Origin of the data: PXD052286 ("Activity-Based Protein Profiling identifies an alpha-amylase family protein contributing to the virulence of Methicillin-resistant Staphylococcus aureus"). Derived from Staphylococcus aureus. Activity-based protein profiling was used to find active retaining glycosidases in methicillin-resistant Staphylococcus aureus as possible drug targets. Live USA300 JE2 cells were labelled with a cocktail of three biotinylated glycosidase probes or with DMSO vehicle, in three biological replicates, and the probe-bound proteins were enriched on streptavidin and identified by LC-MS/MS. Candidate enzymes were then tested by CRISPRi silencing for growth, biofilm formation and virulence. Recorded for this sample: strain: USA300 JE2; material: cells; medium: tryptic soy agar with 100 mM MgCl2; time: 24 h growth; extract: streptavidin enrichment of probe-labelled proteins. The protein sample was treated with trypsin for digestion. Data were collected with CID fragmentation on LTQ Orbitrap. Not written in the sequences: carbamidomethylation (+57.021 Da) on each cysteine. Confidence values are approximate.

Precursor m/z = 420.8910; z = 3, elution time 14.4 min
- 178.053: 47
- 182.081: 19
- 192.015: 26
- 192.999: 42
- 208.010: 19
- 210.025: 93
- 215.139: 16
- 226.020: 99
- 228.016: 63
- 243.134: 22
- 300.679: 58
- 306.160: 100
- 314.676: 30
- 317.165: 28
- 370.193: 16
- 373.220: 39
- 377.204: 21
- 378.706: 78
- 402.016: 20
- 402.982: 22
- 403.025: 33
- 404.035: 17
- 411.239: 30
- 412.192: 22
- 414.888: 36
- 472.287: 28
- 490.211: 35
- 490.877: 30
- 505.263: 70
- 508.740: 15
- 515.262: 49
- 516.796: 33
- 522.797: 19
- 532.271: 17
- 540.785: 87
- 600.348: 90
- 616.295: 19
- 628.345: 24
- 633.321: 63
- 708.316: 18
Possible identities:
1. YHTLIQQTEK | 0.90
PTMs: none
Theoretical neutral mass: 1259.6510 Da
Precursor error: +0.1 ppm
Backbone bonds with an ion: 4 of 9
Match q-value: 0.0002
Order not fixed by the main ion series: Y1-L4, T8-K10
Peak annotations: y3 at 377.204; y4 at 505.263; y5 at 633.321; y5++ at 317.165; b4 at 515.262; b5 at 628.345; b5++ at 314.676; b6++ at 378.706; y5-NH3 at 616.295; y9-NH3++ at 540.785; b6-NH3++ at 370.193; a5 at 600.348; precursor-H2O+++ at 414.888